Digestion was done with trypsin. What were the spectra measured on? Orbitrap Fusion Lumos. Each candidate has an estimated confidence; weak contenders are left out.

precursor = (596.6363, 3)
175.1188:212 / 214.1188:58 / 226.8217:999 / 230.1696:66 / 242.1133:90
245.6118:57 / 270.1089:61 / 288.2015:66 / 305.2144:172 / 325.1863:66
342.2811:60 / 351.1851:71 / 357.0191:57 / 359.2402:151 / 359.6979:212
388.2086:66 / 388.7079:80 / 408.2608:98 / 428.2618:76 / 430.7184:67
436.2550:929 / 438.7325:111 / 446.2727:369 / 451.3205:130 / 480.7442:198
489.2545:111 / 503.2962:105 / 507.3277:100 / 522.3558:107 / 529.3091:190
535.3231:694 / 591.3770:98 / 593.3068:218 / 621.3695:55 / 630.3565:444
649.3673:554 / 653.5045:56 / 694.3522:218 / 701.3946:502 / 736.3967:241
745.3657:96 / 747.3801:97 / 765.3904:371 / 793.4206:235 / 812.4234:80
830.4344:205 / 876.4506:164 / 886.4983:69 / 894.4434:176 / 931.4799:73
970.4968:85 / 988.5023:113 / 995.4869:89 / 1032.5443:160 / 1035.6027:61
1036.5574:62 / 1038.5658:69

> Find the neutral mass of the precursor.
1786.887 Da [(m/z − 1.00728) × 3].

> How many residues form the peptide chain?
Peptide length = 14 residues.

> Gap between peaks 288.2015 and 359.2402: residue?
The distance between the peaks is 71.0387, which fits the residue mass of alanine (A), 71.0371.

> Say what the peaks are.
175.1188 → y1
214.1188 → internal VN
288.2015 → y2
305.2144 → cleaved tag
359.2402 → y3
408.2608 → a1
428.2618 → y4-18
436.2550 → b1
446.2727 → y4
507.3277 → a2
529.3091 → y5-64
535.3231 → b2
593.3068 → y5
621.3695 → a3
630.3565 → y6-64
649.3673 → b3
694.3522 → y6
701.3946 → y7-64
736.3967 → b4
747.3801 → y7-18
765.3904 → y7
793.4206 → b5
830.4344 → y8-64
876.4506 → b6-18
894.4434 → y8
931.4799 → y9-64
988.5023 → y10-64
995.4869 → y9

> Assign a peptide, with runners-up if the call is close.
{"(+304.21)-MVNSGTEATM(+15.99)SAIR": 0.99}

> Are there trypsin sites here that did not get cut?
Zero missed sites.

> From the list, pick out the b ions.
b1, b2, b3, b4 and b5.

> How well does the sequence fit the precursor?
Expected m/z 596.6365; deviation -0.4 ppm.